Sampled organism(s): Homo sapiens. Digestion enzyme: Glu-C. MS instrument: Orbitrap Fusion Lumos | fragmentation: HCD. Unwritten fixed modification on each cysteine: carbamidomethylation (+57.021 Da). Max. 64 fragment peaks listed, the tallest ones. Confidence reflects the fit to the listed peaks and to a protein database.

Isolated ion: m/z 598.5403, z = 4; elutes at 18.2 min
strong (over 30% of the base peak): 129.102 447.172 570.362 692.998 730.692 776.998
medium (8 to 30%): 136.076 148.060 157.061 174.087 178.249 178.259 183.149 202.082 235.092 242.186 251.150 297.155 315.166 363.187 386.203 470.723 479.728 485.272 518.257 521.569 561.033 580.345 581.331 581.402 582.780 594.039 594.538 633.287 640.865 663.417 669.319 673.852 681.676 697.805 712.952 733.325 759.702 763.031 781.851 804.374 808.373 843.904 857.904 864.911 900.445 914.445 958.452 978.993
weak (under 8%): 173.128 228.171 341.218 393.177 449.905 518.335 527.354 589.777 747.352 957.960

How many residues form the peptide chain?
22 residues in total.

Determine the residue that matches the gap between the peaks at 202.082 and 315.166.
Between the peaks lies a gap of 113.084, matching leucine or isoleucine (L/I), for which the residue mass is 113.084.

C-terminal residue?
Glutamate (E).

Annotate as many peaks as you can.
148.060 -> y1, 174.087 -> a2, 202.082 -> b2, 235.092 -> y2, 297.155 -> b3-H2O, 315.166 -> b3, 363.187 -> y3, 386.203 -> b4, 485.272 -> b5, 518.257 -> y9²⁺, 521.569 -> y14³⁺, 594.039 -> precursor-H2O⁴⁺, 633.287 -> y11²⁺, 669.319 -> y18³⁺, 692.998 -> y19³⁺, 697.805 -> y12²⁺, 730.692 -> y20³⁺, 733.325 -> y13²⁺, 759.702 -> y21³⁺, 781.851 -> y14²⁺, 857.904 -> b16²⁺

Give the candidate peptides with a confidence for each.
NSLAVRSTPAEDDSRDSQVKSE
ID confidence: 0.99

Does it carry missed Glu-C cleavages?
Count: 1. Location: after E11.